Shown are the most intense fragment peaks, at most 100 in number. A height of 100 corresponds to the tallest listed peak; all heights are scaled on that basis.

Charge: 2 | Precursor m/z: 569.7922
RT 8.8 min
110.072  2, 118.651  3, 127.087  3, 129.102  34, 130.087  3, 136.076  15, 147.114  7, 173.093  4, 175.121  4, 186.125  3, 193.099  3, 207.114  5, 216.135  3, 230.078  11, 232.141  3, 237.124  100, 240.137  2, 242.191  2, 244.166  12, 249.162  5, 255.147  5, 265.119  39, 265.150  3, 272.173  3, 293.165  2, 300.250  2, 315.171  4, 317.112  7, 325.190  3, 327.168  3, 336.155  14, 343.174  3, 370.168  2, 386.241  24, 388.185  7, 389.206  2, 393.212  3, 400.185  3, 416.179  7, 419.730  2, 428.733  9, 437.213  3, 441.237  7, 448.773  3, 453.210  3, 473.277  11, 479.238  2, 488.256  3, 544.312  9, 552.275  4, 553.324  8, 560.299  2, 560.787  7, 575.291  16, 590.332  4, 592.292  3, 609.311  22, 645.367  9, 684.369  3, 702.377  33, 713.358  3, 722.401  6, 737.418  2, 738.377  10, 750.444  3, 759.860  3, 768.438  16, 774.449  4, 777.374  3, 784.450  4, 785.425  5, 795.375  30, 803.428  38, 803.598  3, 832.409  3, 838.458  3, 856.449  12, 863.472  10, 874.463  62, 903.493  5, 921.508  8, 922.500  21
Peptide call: TYATGTASPAAK
Reliability: 99%
Modifications: none
Calculated monoisotopic mass: 1137.5666 Da
Precursor error: +2.8 ppm
Bond coverage: 8 of 11
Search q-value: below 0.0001
Protein match: Dihydrolipoyllysine-residue succinyltransferase component of 2-oxoglutarate dehydrogenase complex (Celly_1821, F0RC10)
Position in protein: 113-124
Order not fixed by the main ion series: T1-Y2, P9-A11
What each peak is: y1 at 147.114, y4 at 386.241, y5 at 473.277, y6 at 544.312, y7 at 645.367, y8 at 702.377, y9 at 803.428, y10 at 874.463, b2 at 265.119, b3 at 336.155, y1-H2O at 129.102, y1-NH3 at 130.087, y8-H2O at 684.369, y8-NH3++ at 343.174, y9-H2O at 785.425, y9-H2O++ at 393.212, y10-H2O at 856.449, y10-H2O++ at 428.733, a2 at 237.124, precursor-H2O++ at 560.787, int(AT) at 173.093, int(PAA) at 240.137, int(ASPA) at 327.168, immonium Y at 136.076

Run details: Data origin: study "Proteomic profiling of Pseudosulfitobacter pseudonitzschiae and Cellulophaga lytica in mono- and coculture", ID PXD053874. Species in the dataset: Cellulophaga lytica and Pseudosulfitobacter pseudonitzschiae. Recorded for this sample: material: cells from agar colonies; medium: RMAR agar (1.2% agar). Enzyme used for proteolysis: trypsin. MS/MS on Orbitrap Exploris 480, fragmentation by HCD.